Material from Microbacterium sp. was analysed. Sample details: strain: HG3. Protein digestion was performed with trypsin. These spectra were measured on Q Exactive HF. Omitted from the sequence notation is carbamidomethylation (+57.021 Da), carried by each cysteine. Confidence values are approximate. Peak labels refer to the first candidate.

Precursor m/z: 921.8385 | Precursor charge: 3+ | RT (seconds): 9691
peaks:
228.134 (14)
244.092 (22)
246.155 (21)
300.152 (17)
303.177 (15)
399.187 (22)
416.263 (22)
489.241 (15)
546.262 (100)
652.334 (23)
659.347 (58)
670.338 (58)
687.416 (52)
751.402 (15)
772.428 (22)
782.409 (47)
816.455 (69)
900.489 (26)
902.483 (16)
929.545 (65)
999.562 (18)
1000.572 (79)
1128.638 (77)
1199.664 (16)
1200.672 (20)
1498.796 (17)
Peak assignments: 246.155 y2 +AR | 416.263 y4 +AV | 687.416 y7 +ASL | 816.455 y8 +E | 929.545 y9 +L | 1000.572 y10 +A | 1128.638 y12 +GA | 1199.664 y13 +A | 1498.796 y16 +ADL | 399.187 b4 | 670.338 b7 +TAV | 652.334 b7-H2O | 228.134 int AVG | 300.152 int LAD | 1200.672 y13 M+1
Top hit: TAPETAVGPVSAALADLAGAALEASLAVAR
Probability: 90%
Modified residues: none
Elemental formula: C120H203N33O41
Calculated monoisotopic mass: 2762.4814 Da
Precursor mass error: +4.4 ppm
Share of listed intensity explained: 62%
Measured neutral mass: 2762.494 Da
Order not shown by the fragments: T1-E4, T5-V7, G8-L14, A15-L17, G19-A20, A24-L26, A27-V28, A29-R30